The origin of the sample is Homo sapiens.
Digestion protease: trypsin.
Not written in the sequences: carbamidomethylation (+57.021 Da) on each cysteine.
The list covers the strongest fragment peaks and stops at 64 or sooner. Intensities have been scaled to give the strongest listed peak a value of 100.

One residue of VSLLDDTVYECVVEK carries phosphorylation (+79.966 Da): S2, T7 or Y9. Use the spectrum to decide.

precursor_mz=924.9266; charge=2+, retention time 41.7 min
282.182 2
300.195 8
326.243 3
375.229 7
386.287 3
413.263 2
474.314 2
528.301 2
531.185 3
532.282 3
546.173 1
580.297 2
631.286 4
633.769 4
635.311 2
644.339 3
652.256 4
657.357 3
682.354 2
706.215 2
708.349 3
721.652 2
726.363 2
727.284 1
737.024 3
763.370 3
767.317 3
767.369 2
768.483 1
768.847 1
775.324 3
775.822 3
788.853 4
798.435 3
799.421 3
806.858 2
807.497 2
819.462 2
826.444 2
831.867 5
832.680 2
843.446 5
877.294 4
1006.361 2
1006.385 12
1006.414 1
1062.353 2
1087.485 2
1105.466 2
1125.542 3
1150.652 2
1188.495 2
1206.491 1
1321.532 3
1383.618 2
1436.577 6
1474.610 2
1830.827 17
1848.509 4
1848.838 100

The evidence from b8 at 843.446, y7 at 1006.385 and y8 at 1105.466 fits Y9 and not T7. Checked against b3 at 300.195, y7 at 1006.385 and y11 at 1436.577: Y9 fits, no fit for S2. Localized to Y9: VSLLDDTVY(+79.97)ECVVEK.

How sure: secure, 99%
Identified fragments: precursor at 1848.838 | y7 at 1006.385 | b3 at 300.195 | y3 at 375.229 | y11 at 1436.577 | b8 at 843.446 | y13++ at 831.867 | y10-H2O++ at 652.256 | y6 at 763.370 | y12++ isotope at 775.822 | y12++ at 775.324 | y10 at 1321.532 | b3-H2O at 282.182 | b5 at 528.301 | b7-H2O at 726.363 | y9-H2O at 1188.495 | b12 at 1474.610 | y8 at 1105.466 | y9 at 1206.491